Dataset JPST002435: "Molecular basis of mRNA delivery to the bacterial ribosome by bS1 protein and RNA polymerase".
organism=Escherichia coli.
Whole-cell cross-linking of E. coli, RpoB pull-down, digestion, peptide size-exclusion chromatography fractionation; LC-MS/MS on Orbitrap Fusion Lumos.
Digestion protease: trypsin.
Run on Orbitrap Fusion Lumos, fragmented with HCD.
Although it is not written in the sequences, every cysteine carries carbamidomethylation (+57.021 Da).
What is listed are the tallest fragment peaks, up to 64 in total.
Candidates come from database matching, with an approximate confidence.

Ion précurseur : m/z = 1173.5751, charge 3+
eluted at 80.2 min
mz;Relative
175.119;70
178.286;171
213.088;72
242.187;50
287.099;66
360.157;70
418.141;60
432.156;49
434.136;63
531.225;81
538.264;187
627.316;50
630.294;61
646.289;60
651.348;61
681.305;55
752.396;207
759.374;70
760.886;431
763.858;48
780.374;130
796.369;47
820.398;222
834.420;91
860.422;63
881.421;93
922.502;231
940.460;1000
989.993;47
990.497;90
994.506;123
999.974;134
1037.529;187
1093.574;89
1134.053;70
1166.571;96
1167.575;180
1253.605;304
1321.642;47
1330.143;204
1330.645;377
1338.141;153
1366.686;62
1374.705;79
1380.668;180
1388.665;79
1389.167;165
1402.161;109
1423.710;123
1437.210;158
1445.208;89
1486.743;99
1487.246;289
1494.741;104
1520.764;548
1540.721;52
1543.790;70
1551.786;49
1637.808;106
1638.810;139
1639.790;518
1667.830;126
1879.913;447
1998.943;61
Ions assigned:
y1	175.12
internal-PD	213.09
b3	287.10
internal-PDF	360.16
b4	434.14
y4	538.26
internal-PDFPGL	627.32
b6	646.29
y5	651.35
internal-PSDHML	681.31
y6	752.40
b7	759.37
y14^2	760.89
b15^2	820.40
y15^2	834.42
b8	860.42
y8	922.50
y17^2	940.46
y18^2	989.99
y18^2 isotope	990.50
b18^2	999.97
y9	1037.53
y10	1166.57
parent-18^3	1167.58
y11	1253.61
y24^2	1330.14
y24^2 isotope	1330.65
y12	1366.69
y25^2	1380.67
y13	1423.71
y26^2	1437.21
y27^2	1486.74
y27^2 isotope	1487.25
y14	1520.76
b14	1540.72
b15	1639.79
y15	1667.83
y17	1879.91
b18	1998.94
Putative peptide: GDNM[+15.9949]IVLTPSDHMLVPDFPGLSEDGITITFDR (prob. 98%)
Mods: oxidation on M4
Formula: C154H240N38O52S2
Monoisotopic mass: 3517.6745 Da
Precursor error: +8.2 ppm
Backbone bonds with an ion: 20 of 31
Protein: RNA polymerase-associated protein RapA (rapA, P60241)
Residues: 734-765